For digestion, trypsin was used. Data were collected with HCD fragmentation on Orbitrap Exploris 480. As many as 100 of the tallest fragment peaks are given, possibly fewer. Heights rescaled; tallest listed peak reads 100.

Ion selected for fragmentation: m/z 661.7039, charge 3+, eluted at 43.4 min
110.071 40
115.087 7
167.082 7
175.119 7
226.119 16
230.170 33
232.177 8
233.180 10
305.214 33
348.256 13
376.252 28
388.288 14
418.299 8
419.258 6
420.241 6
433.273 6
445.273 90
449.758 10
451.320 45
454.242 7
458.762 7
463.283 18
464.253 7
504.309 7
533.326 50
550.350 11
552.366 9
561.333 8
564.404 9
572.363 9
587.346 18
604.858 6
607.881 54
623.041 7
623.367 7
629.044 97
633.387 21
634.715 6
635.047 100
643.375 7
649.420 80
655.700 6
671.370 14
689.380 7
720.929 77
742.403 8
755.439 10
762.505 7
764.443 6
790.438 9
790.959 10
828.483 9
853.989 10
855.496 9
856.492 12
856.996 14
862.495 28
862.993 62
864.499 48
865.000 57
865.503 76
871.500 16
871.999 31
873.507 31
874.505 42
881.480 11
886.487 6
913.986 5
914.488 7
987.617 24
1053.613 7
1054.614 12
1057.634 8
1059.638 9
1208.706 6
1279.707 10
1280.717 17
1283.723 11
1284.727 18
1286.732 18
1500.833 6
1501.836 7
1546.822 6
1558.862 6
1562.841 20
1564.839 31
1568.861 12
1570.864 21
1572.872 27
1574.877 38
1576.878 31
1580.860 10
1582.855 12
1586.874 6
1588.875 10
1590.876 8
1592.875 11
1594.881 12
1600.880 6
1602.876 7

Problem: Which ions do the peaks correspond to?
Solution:
- tag ion, 305.214
- a1+, 348.256
- b1+, 376.252
- b2-H3PO4+, 445.273
- b6-H3PO4++, 449.758
- y1+, 451.320
- internal-PEAR, 454.242
- y2+, 552.366
- y7++, 572.363
- y8++, 607.881
- parent-H3PO4+++, 629.044
- y3+, 649.420
- parent-H2O+++, 655.700
- b4-H3PO4+, 671.370
- y10++, 720.929
- b5-H3PO4+, 742.403
- y11-H3PO4++, 755.439
- y4+, 762.505
- y6+, 987.617

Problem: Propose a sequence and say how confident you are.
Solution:
1. (tmtpro)-AS(ph)PEARPQIPTK(tmtpro) (0.99)

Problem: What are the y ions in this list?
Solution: y1, y2, y3, y4, y6, y7, y8 and y10.

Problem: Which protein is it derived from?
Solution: MICAL-like protein 1 (MICALL1, Q8N3F8), residues 272 to 283.

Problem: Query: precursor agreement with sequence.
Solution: Calculated m/z 661.7022 implies an error of +2.6 ppm.

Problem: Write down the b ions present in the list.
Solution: b1.